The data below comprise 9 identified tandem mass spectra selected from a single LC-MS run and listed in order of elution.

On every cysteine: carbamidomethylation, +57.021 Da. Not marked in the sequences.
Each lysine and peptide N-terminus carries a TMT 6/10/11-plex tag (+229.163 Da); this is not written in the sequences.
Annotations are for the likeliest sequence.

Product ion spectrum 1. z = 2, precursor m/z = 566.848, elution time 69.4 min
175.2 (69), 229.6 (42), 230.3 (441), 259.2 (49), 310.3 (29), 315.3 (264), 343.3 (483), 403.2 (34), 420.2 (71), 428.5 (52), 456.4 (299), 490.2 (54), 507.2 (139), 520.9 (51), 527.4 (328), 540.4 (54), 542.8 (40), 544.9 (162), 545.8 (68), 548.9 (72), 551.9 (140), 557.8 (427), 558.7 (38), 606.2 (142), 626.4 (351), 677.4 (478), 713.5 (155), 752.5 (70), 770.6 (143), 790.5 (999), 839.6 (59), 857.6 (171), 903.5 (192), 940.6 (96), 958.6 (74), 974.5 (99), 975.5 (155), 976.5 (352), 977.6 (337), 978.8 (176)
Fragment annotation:
* 175.2 = y1
* 420.2 = y4
* 507.2 = y5
* 606.2 = y6
* 677.4 = y7
* 790.5 = y8
* 343.3 = b1
* 456.4 = b2
* 527.4 = b3
* 626.4 = b4
* 713.5 = b5
* 770.6 = b6
* 857.6 = b7
* 958.6 = b8
* 259.2 = y2-NH3
* 403.2 = y4-NH3
* 490.2 = y5-NH3
* 752.5 = b6-H2O
* 839.6 = b7-H2O
* 940.6 = b8-H2O
* 315.3 = a1
* 557.8 = prec-H2O++
Suggested sequence: IIAVSGSTR
Estimated confidence: 0.99
Modifications: only the fixed ones; Chemical formula: C46[13C]4H90N13[15N]O15; Source protein: NADPH-dependent oxidoreductase (PAPYR_896, A0ABQ8UXJ1); Location: 4-12

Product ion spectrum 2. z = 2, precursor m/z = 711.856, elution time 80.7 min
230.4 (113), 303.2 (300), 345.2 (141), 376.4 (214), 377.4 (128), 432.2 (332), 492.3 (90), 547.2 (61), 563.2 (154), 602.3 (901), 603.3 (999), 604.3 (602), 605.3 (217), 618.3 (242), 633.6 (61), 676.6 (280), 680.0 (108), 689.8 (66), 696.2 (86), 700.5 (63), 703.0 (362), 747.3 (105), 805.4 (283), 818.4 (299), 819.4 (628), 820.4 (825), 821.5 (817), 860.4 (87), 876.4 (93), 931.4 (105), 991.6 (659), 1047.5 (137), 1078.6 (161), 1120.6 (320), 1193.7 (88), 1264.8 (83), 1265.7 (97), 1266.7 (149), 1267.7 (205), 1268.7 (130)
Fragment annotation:
* 303.2 = y2
* 432.2 = y3
* 547.2 = y4
* 618.3 = y5
* 747.3 = y6
* 860.4 = y7
* 931.4 = y8
* 1078.6 = y9
* 345.2 = b1
* 492.3 = b2
* 563.2 = b3
* 676.6 = b4
* 805.4 = b5
* 876.4 = b6
* 991.6 = b7
* 1120.6 = b8
* 703.0 = prec-H2O++
Suggested sequence: DFALEADEQR
Estimated confidence: 0.99
Modifications: only the fixed ones; Chemical formula: C58[13C]4H96N15[15N]O22; Source protein: CCR4-NOT transcription complex subunit 1 (PAPYR_2662, A0ABQ8UNT2); Location: 1531-1540

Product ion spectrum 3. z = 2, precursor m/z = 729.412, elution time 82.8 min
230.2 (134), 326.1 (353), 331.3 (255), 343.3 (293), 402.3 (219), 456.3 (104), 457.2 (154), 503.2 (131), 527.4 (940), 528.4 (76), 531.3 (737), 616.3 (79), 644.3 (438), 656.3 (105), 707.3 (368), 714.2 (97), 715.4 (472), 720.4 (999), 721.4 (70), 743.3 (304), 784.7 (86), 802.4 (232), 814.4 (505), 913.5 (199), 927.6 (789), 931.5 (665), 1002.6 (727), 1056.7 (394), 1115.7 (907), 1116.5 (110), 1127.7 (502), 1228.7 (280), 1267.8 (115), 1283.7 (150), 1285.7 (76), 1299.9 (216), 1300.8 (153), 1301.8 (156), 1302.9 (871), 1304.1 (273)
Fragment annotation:
* 343.3 = y3
* 456.3 = y4
* 527.4 = y5
* 656.3 = y6
* 743.3 = y7
* 814.4 = y8
* 927.6 = y9
* 1056.7 = y10
* 1127.7 = y11
* 331.3 = b1
* 402.3 = b2
* 531.3 = b3
* 644.3 = b4
* 715.4 = b5
* 802.4 = b6
* 931.5 = b7
* 1002.6 = b8
* 1115.7 = b9
* 1283.7 = b11
* 784.7 = b6-H2O
* 913.5 = b7-H2O
* 503.2 = a3
* 616.3 = a4
* 720.4 = prec-H2O++
* 528.4 = y5 isotope
* 1116.5 = b9 isotope
Suggested sequence: TAELASEALPAR
Estimated confidence: 0.99
Modifications: only the fixed ones; Chemical formula: C60[13C]4H109N16[15N]O21; Source protein: 6-deoxyerythronolide-B synthase EryA1 (PAPYR_2110, A0ABQ8UUU9); Location: 2031-2042

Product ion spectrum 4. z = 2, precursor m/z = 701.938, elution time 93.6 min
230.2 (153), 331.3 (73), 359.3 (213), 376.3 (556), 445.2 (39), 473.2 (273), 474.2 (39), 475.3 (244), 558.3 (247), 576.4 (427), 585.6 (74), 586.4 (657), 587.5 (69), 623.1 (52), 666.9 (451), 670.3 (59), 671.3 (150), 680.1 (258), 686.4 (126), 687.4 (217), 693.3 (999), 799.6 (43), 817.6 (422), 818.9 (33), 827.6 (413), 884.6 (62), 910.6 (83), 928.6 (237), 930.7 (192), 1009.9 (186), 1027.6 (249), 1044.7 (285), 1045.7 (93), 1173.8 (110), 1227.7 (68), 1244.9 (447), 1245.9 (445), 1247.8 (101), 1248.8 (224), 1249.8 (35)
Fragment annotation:
* 376.3 = y1
* 475.3 = y2
* 576.4 = y3
* 817.6 = y5
* 930.7 = y6
* 1044.7 = y7
* 473.2 = b2
* 586.4 = b3
* 827.6 = b5
* 928.6 = b6
* 1027.6 = b7
* 687.4 = y4-NH3
* 799.6 = y5-H2O
* 910.6 = b6-H2O
* 331.3 = a1
* 445.2 = a2
* 558.3 = a3
* 359.3 = b1 or y1-NH3
* 693.3 = prec-H2O++
* 474.2 = b2 isotope
* 587.5 = b3 isotope
* 1045.7 = y7 isotope
Suggested sequence: ENLLQTVK
Estimated confidence: 0.99
Modifications: only the fixed ones; Chemical formula: C57[13C]8H113N13[15N]2O18; Source protein: Short chain dehydrogenase (PAPYR_5046, A0ABQ8UIF2); Location: 69-76

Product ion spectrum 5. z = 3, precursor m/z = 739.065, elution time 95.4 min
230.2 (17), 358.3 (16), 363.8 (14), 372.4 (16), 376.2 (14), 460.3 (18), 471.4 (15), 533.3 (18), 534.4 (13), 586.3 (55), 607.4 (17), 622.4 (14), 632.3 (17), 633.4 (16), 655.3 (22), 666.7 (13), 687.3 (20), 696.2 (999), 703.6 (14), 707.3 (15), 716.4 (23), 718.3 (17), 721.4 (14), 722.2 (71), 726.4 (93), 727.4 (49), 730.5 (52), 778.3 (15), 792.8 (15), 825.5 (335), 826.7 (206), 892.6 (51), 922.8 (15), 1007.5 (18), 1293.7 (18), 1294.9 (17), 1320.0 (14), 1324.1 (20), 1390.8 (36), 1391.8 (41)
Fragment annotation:
* 1293.7 = y12
* 1390.8 = y13
* 696.2 = y13++
* 655.3 = b5
* 726.4 = b6
* 825.5 = b7
* 727.4 = b6 isotope
* 1294.9 = y12 isotope
Suggested sequence: AAPEGAVPPEGALGHVATWR
Estimated confidence: 0.90
Modifications: only the fixed ones; Chemical formula: C97[13C]4H156N27[15N]O28; Source protein: Nitroreductase family protein (PAPYR_8698, A0ABQ8UDK8); Location: 330-349

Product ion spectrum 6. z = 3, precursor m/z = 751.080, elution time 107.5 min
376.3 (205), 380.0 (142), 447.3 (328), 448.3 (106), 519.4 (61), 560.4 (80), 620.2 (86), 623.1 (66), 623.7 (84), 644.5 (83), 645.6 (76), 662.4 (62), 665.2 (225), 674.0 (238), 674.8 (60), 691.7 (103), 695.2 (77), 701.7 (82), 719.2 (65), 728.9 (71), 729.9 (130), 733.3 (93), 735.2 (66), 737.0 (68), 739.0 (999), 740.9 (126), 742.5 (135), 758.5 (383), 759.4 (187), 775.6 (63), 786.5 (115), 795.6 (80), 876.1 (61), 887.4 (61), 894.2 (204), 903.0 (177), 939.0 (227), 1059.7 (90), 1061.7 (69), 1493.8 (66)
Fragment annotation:
* 376.3 = y1
* 447.3 = y2
* 560.4 = y3
* 758.5 = y5
* 380.0 = y5++
* 733.3 = y11++
* 786.5 = b6
* 1061.7 = b8
* 1493.8 = b12
* 903.0 = b15++
* 939.0 = b16++
* 644.5 = y4-NH3
* 674.0 = b11-H2O++
* 894.2 = b15-H2O++
* 448.3 = y2 isotope
* 759.4 = y5 isotope
Suggested sequence: SGSILVDCTTTEPTLAK
Estimated confidence: 0.90
Modifications: only the fixed ones; Chemical formula: C91[13C]8H169N21[15N]2O33S; Source protein: 2-hydroxy-3-oxopropionate reductase (PAPYR_5753, A0ABQ8UJZ9); Location: 92-108

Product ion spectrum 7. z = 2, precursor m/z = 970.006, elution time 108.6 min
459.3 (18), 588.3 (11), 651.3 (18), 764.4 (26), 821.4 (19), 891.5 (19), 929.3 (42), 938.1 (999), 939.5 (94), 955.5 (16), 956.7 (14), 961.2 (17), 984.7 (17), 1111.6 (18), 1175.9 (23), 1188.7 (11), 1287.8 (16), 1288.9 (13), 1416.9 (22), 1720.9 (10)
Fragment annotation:
* 1175.9 = y8
* 764.4 = b5
* 821.4 = b6
* 984.7 = b7
* 1188.7 = b9
* 1287.8 = b10
* 1416.9 = b11
Suggested sequence: GNYSLGYGFVEM[Oxidation]K
Estimated confidence: 0.99
Modifications: oxidation on M12; Chemical formula: C83[13C]8H137N17[15N]2O25S; Source protein: Glycine-rich RNA binding protein (PAPYR_9071, A0ABQ8U990); Location: 321-333

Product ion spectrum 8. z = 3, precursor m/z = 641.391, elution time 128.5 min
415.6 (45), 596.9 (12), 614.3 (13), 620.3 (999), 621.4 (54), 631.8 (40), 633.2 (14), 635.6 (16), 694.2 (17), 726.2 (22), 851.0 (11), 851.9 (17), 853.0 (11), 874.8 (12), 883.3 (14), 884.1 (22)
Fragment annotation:
* 415.6 = y5++
* 726.2 = b8++
Suggested sequence: TLLM[Oxidation]LFEKPSLR
Estimated confidence: 0.90
Modifications: oxidation on M4; Chemical formula: C83[13C]8H154N18[15N]2O22S; Source protein: ornithine carbamoyltransferase (PAPYR_1385, A0ABQ8UXT3); Location: 41-52

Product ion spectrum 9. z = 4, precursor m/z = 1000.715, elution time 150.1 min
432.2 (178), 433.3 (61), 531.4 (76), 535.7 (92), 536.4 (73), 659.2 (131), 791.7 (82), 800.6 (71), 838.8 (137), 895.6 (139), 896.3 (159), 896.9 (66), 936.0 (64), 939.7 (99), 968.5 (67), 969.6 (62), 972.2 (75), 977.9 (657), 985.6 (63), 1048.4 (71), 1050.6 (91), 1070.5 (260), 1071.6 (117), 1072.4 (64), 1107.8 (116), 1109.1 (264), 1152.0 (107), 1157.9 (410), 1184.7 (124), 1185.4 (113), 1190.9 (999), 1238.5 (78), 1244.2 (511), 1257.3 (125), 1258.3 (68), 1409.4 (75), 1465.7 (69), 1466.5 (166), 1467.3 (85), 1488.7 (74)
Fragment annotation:
* 432.2 = y3
* 531.4 = y4
* 659.2 = y5
* 1070.5 = y9
* 535.7 = y9++
* 1184.7 = y10
* 936.0 = b13++
* 985.6 = b14++
* 1107.8 = b16++
* 1257.3 = b18++
* 838.8 = b18+++
* 939.7 = b21+++
* 1465.7 = b22++
* 977.9 = b22+++
* 433.3 = y3 isotope
* 1071.6 = y9 isotope
Suggested sequence: LYDHLFMHEDPNEVEDWLGDMNPNSLQVCPR
Estimated confidence: 0.90
Modifications: only the fixed ones; Chemical formula: C172[13C]4H260N45[15N]O55S3; Source protein: glutamine--tRNA ligase (PAPYR_2615, A0ABQ8URK0); Location: 672-702

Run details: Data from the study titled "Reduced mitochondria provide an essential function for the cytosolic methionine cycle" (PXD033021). Source species: Paratrimastix pyriformis. Conditions of this sample: material: cells; tmt channels: differential centrifugation subcellular fractions (LOPIT). The digest was prepared with trypsin. Setup: Orbitrap Fusion, CID. Fragment m/z values are accurate only to about 0.5.